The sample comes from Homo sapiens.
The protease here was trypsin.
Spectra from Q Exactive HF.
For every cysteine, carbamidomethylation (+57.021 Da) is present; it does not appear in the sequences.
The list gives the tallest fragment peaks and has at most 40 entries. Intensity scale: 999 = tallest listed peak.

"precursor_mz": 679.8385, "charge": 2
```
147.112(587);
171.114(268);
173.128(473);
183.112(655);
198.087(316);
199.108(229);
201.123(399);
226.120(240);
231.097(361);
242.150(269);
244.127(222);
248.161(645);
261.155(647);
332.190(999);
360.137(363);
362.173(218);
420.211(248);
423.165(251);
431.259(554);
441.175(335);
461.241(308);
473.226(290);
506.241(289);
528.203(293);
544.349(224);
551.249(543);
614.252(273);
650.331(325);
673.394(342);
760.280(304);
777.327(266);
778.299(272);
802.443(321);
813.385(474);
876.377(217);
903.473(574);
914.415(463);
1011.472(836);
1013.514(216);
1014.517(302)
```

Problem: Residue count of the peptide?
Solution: It contains 12 residues.

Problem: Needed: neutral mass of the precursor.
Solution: Take the m/z, subtract 1.00728, multiply what remains by 2, and you get 1357.662 Da.

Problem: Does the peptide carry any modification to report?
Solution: No, none to report.

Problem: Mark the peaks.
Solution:
  147.112 y1
  173.128 a2
  183.112 b2-H2O
  201.123 b2
  248.161 y2
  362.173 internal PTY
  420.211 y4
  461.241 internal PTYV
  506.241 y9²⁺
  551.249 y5
  813.385 y7
  914.415 y8
  1011.472 y9

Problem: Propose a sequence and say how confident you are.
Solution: VTFPTYVMGDTK
Est. probability: 0.99
Other possibilities: none close

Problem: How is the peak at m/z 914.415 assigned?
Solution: Ion y8 is the peak at m/z 914.415: the last 8 residues (TYVMGDTK), charge 1+.

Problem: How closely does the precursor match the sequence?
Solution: The deviation from the calculated m/z of 679.8367 is +2.7 ppm.